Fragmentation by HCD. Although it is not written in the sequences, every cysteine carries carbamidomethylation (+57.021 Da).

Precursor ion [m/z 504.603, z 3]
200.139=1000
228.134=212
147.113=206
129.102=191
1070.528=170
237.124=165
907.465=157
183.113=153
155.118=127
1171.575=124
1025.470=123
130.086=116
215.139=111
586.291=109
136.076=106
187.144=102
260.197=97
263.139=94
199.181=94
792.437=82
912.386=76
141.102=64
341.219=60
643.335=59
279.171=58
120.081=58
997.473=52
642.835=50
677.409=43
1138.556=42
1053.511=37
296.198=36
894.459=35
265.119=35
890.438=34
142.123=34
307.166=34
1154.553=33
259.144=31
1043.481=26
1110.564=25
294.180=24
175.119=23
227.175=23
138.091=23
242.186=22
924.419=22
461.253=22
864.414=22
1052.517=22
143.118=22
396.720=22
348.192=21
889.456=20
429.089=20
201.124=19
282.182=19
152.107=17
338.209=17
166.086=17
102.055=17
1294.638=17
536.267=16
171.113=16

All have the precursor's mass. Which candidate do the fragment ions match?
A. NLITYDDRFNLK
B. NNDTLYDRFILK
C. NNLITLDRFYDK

The peptide is NLITYDDRFNLK (A). Matches among the b and y ions: 13 for A, 3 for B and 1 for C.

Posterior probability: 0.99
Identified fragments: 120.081: F immonium | 129.102: y(1)-H2O | 130.086: y(1)-NH3 | 136.076: Y immonium | 147.113: y(1) | 187.144: internal IT-CO | 199.181: internal LI-CO | 200.139: a(2) | 215.139: internal IT | 227.175: internal LI | 228.134: b(2) | 237.124: internal TY-CO | 242.186: y(2)-H2O | 260.197: y(2) | 265.119: internal TY | 341.219: b(3) | 396.720: y(6)^2 | 586.291: y(9)^2 | 642.835: y(10)^2 | 643.335: y(10)^2 13C | 677.409: y(5) | 792.437: y(6) | 889.456: y(7)-H2O | 890.438: y(7)-NH3 | 907.465: y(7) | 1052.517: y(8)-H2O | 1053.511: y(8)-NH3 | 1070.528: y(8) | 1110.564: a(9) | 1138.556: b(9) | 1154.553: y(9)-NH3 | 1171.575: y(9)